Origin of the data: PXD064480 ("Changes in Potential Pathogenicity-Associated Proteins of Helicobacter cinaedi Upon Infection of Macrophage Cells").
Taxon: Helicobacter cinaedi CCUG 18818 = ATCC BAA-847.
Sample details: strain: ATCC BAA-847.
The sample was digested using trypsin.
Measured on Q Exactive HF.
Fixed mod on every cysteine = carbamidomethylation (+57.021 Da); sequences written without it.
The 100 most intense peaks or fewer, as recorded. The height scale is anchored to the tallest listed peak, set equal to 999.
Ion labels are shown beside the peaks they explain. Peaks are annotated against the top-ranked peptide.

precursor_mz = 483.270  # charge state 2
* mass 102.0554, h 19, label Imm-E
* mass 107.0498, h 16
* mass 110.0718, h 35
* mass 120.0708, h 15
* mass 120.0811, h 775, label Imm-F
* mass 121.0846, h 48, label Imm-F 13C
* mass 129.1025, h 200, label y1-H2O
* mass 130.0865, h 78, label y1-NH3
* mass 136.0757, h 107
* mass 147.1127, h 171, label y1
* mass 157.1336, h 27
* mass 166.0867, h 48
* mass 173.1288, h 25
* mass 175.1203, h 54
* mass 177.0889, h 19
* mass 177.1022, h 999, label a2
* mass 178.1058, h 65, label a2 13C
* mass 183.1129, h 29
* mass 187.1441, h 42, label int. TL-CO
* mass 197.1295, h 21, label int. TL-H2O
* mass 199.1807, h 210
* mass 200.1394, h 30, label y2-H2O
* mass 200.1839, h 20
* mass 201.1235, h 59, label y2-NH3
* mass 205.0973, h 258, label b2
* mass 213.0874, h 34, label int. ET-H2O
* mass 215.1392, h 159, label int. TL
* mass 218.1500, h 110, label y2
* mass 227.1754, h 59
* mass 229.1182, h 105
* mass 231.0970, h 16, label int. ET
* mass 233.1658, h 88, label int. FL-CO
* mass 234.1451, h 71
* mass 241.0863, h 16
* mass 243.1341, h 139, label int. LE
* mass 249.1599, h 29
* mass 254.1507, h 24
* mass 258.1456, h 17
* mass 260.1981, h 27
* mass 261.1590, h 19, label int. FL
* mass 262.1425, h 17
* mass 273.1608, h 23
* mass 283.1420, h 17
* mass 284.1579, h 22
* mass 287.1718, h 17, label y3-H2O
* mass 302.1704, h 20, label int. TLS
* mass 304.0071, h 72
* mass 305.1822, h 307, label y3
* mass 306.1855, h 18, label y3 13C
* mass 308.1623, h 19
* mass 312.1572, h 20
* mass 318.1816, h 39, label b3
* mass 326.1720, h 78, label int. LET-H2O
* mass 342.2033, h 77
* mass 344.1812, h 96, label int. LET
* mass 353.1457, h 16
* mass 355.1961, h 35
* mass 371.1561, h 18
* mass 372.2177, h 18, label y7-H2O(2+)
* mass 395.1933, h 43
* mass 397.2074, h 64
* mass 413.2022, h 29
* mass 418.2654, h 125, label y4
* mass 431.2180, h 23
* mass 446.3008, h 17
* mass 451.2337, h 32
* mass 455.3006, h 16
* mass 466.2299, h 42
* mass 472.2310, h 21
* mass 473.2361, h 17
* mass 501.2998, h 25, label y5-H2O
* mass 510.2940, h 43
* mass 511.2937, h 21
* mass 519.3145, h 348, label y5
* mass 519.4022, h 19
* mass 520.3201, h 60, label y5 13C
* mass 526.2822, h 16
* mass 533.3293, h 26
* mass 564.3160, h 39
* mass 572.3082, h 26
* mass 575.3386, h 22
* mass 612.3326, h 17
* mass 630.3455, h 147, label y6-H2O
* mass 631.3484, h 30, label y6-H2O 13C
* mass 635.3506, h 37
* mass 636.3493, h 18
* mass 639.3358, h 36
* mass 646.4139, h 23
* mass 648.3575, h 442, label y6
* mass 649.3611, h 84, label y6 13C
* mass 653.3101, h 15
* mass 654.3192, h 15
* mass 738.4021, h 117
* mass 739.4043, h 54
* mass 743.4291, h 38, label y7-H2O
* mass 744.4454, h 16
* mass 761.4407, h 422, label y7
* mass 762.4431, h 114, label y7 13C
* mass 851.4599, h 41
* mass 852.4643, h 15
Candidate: GFLETLSAK
Estimated confidence: 99%
Lower-ranked matches: -
Formula: C44H72N10O14
Bonds covered: 7 of 8
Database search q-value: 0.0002
Measured neutral mass: 964.525 Da
Order taken from the database: G1-F2